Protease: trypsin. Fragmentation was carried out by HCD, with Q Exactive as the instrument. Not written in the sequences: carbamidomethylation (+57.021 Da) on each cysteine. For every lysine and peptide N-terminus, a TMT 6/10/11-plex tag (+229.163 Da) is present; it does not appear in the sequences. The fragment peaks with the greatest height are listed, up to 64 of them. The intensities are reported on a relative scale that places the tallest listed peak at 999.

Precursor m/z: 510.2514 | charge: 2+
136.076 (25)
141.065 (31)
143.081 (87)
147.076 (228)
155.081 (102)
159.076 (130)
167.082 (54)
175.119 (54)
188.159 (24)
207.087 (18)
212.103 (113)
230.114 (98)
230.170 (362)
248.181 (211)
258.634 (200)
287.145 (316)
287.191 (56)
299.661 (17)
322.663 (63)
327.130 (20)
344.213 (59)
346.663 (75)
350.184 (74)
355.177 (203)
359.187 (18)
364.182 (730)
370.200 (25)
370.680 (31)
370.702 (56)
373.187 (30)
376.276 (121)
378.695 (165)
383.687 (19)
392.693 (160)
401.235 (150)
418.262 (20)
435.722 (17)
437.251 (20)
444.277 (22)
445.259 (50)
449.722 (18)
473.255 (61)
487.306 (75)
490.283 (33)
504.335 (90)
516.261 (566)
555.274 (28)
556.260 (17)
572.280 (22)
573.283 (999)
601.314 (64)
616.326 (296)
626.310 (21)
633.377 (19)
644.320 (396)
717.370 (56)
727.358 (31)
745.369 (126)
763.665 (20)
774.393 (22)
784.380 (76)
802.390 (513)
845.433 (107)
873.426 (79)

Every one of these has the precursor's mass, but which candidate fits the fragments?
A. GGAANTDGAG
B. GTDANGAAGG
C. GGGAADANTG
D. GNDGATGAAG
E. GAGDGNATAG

D = GNDGATGAAG. b and y ion matches: 4 for A, 2 for B, 3 for C, 9 for D and 3 for E.

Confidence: 99%
Peak labels: 141.065 int. TG-18, 143.081 int. AA, 147.076 y2, 159.076 int. TG, 212.103 int. GAT-18, 230.114 int. GAT, 230.170 whole tag, 287.191 b1, 401.235 b2, 516.261 b3, 555.274 b4-18, 556.260 b4-17, 573.283 b4, 616.326 a5, 626.310 b5-18, 644.320 b5, 717.370 a6, 727.358 b6-18, 745.369 b6, 774.393 a7, 784.380 b7-18, 802.390 b7, 845.433 a8, 873.426 b8